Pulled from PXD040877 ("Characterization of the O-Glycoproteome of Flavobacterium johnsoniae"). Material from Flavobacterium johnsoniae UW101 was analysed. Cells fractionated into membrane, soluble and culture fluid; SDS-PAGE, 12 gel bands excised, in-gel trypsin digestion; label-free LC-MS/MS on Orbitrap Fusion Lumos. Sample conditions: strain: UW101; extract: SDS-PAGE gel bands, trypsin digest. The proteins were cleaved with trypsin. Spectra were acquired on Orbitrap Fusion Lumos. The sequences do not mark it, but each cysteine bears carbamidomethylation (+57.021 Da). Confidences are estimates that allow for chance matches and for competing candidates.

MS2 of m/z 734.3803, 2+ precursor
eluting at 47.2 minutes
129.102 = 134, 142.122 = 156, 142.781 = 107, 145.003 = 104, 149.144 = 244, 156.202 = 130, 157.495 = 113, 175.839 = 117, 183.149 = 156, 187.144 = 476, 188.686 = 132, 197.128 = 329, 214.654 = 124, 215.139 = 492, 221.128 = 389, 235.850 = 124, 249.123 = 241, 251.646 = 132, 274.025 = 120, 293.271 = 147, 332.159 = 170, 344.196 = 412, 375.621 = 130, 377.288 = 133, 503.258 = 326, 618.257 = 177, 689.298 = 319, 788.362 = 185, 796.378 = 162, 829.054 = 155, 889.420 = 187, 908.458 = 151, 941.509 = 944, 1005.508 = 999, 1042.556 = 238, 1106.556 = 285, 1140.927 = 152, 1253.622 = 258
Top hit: LTFTPIMM(ox)EAVAK (prob. 50%) or LTFTPIM(ox)MEAVAK (prob. 40%)
Protein match: Dihydrolipoamide acetyltransferase component of pyruvate dehydrogenase complex (Fjoh_4988, A5F9X8)
Position in protein: 274-286
Measured neutral mass: 1466.746 Da
Fragment matches under the best match:
m/z 129.10: y(1)-H2O
m/z 187.14: a(2)
m/z 197.13: b(2)-H2O
m/z 215.14: b(2)
m/z 344.20: b(3)-H2O
m/z 503.26: y(9) 2+
m/z 618.26: PIMM(ox)E internal
m/z 689.30: PIMM(ox)EA internal
m/z 908.46: y(8)
m/z 941.51: y(9)-CH4SO
m/z 1005.51: y(9)
m/z 1042.56: y(10)-CH4SO
m/z 1106.56: y(10)
m/z 1253.62: y(11)